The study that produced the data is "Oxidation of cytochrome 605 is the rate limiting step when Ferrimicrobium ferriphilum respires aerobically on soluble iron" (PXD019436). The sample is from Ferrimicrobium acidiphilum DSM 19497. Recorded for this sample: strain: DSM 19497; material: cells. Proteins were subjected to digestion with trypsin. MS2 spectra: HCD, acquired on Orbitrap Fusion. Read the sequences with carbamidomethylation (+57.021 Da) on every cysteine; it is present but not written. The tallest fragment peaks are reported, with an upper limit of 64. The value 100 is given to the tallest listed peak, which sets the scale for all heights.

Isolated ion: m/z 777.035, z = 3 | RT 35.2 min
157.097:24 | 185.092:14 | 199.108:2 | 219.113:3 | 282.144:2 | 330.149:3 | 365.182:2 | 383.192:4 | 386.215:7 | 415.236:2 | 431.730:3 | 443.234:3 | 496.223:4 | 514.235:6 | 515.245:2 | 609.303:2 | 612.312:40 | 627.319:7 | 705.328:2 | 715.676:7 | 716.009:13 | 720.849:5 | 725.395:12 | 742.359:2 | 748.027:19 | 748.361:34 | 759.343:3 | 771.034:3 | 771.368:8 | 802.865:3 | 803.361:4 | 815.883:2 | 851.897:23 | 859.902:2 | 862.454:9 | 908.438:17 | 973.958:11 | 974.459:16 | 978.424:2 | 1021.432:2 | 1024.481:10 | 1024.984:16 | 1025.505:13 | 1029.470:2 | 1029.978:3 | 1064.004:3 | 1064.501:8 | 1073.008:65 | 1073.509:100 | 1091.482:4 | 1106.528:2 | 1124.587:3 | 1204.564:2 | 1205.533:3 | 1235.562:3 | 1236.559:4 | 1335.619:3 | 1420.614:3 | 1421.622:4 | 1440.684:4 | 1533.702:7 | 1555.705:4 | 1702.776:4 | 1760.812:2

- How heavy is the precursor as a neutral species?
  Multiplying (m/z − 1.00728) by 3 gives a neutral mass of 2328.083 Da.

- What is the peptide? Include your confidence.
  SPPTMIFDSNDVYHLPEPNR
P(correct): 0.99

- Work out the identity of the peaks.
  157.097 -> a2, 185.092 -> b2, 199.108 -> int(PT), 282.144 -> b3, 330.149 -> int(PTM), 365.182 -> b4-H2O, 383.192 -> b4, 386.215 -> y3, 431.730 -> y7 2+, 443.234 -> int(PTMI), 496.223 -> b5-H2O, 514.235 -> b5, 609.303 -> b6-H2O, 612.312 -> y5, 627.319 -> b6, 705.328 -> int(PTMIFD), 715.676 -> y18 3+, 716.009 -> y18 3+ 13C, 720.849 -> y12 2+, 725.395 -> y6, 748.027 -> y19 3+, 748.361 -> y19 3+ 13C, 771.034 -> precursor-H2O 3+, 771.368 -> precursor-NH3 3+, 802.865 -> b14 2+, 803.361 -> b14 2+ 13C, 851.897 -> y14 2+, 862.454 -> y7, 908.438 -> y15 2+, 973.958 -> y16 2+, 974.459 -> y16 2+ 13C, 1024.481 -> y17 2+, 1024.984 -> y17 2+ 13C, 1025.505 -> y8, 1064.004 -> y18-H2O 2+, 1064.501 -> y18-NH3 2+, 1073.008 -> y18 2+, 1073.509 -> y18 2+ 13C, 1124.587 -> y9, 1440.684 -> y12, 1555.705 -> y13, 1702.776 -> y14